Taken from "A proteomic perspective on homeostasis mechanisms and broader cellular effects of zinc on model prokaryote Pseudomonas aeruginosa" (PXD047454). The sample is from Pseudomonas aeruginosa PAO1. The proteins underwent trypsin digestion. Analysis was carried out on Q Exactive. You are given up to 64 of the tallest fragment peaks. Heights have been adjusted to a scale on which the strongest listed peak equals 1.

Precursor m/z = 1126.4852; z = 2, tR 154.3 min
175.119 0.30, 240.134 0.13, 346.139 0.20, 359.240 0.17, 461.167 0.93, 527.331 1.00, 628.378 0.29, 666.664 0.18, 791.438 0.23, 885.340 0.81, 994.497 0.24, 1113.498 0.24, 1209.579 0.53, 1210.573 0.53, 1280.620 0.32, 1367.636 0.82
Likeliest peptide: [-17.0265]-QAYDFNYSASESDYTPAALR
Estimated probability: 0.90
Other contenders: none found
PTMs: cyclisation to pyroglutamate on the N-terminus
Calculated mass: 2250.9706 Da
Error: -6.5 ppm
Share of listed intensity explained: 91%
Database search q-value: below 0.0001
Organism: Pseudomonas aeruginosa
Order not shown by the fragments: Q1-Y3, F5-Y7, S10-D13, P16-A17, A18-L19
Peak assignments: 175.119 (y1), 240.134 (internal PAA), 346.139 (b3), 359.240 (y3), 461.167 (b4), 527.331 (y5), 628.378 (y6), 791.438 (y7), 885.340 (b7), 1209.579 (y11), 1210.573 (y11 M+1), 1280.620 (y12), 1367.636 (y13)